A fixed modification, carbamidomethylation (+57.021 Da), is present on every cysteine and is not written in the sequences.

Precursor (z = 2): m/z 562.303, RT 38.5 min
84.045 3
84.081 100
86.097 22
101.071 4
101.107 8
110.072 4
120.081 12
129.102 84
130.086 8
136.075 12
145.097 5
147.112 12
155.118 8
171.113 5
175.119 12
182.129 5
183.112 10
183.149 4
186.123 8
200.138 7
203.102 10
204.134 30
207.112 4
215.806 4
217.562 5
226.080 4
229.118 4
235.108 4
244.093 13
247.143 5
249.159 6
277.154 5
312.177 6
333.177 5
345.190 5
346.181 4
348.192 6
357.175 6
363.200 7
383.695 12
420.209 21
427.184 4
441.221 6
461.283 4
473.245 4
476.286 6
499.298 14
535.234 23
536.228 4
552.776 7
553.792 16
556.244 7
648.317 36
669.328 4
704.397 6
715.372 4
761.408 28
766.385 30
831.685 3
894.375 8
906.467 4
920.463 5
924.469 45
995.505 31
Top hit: KAYLLDSEGK
Probability correct: 99%
Modifications: none
Chemical formula: C50H82N12O17
Calculated monoisotopic mass: 1122.5921 Da
Intensity explained: 73%
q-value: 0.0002
Taxon: Segatella baroniae
Order not fixed by the main ion series: none
Explained peaks:
84.081 imm(K-NH3)
129.102 y(1)-H2O+
924.469 y(8)+
648.317 y(6)+
995.505 y(9)+
204.134 y(2)+
761.408 y(7)+
535.234 y(5)+
86.097 imm(L/I)
420.209 y(4)+
553.792 p-NH3++
136.075 imm(Y)
147.112 y(1)+
183.112 b(2)-NH3+
130.086 y(1)-NH3+
101.107 a(1)+
186.123 y(2)-H2O+
363.200 b(3)+
200.138 b(2)+
704.397 b(6)+
249.159 int(YL-CO)
476.286 b(4)+
348.192 int(AYL)
333.177 y(3)+
182.129 b(2)-H2O+
277.154 int(YL)
345.190 b(3)-H2O+
920.463 b(8)+
235.108 int(AY)
229.118 int(LD)
906.467 y(8)-H2O+
207.112 int(AY-CO)
346.181 b(3)-NH3+
84.045 imm(E-H2O)

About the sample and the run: The specimen is from Segatella baroniae B14. Sample conditions: strain: B14; material: cells; medium: M2-B. Proteolytic enzyme: trypsin. For these measurements the instrument was Q Exactive HF and fragmentation was done by HCD.